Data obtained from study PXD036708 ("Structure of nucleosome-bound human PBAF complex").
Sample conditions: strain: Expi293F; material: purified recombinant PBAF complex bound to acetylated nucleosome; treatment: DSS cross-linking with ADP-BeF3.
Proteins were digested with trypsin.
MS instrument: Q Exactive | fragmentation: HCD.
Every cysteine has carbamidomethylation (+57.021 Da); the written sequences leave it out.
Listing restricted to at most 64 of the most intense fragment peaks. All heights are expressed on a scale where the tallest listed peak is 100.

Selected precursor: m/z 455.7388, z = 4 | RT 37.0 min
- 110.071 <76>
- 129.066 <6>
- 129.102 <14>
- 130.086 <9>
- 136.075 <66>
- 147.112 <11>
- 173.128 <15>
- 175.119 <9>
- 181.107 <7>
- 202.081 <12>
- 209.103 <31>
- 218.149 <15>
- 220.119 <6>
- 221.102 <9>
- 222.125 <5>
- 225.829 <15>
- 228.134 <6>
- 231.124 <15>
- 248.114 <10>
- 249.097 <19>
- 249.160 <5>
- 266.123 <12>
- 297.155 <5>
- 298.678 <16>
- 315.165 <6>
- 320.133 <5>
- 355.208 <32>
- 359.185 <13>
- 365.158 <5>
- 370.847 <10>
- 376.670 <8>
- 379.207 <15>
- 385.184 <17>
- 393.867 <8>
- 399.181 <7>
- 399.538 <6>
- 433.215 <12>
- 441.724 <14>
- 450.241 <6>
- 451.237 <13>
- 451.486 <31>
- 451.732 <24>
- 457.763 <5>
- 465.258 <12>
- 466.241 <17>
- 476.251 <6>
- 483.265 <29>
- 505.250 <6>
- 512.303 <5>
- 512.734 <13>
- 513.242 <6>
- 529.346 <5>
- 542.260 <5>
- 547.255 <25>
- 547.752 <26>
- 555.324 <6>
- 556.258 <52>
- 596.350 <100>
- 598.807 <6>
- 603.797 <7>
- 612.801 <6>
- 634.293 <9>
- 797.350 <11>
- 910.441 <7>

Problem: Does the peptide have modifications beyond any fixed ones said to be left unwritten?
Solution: Yes. What should be reported: cyclisation to pyroglutamate on the N-terminus.

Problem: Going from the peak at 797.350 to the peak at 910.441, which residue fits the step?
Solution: With a residue mass of 113.084, leucine or isoleucine (L/I) matches the gap of 113.091.

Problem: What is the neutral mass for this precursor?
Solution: 1818.926 Da, obtained as 4 × (m/z − 1.00728).

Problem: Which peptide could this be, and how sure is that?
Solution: [Gln->pyro-Glu]-QKHQEYLNSILQHAK - confident

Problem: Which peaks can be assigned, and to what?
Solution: 110.07 is imm H; 129.10 is y1-H2O; 130.09 is y1-NH3; 136.08 is imm Y; 147.11 is y1; 181.11 is int. HA-CO; 202.08 is int. NS; 209.10 is int. HA; 218.15 is y2; 222.13 is b2-H2O; 228.13 is int. LN; 266.12 is int. HQ; 297.16 is int. LNS-H2O; 298.68 is y5++; 315.17 is int. LNS; 355.21 is y3; 359.19 is b3-H2O; 379.21 is int. LQH; 399.18 is b6++; 450.24 is int. LQHA; 451.24 is parent-H2O++++; 451.49 is parent-NH3++++; 465.26 is y4-H2O; 466.24 is y4-NH3; 483.27 is y4; 505.25 is b4; 512.30 is y9++; 547.26 is b9-H2O++; 547.75 is b9-NH3++; 556.26 is b9++; 596.35 is y5; 603.80 is b10-H2O++; 612.80 is b10++; 634.29 is b5; 797.35 is b6; 910.44 is b7

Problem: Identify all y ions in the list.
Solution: y1, y2, y3, y4, y5 and y9.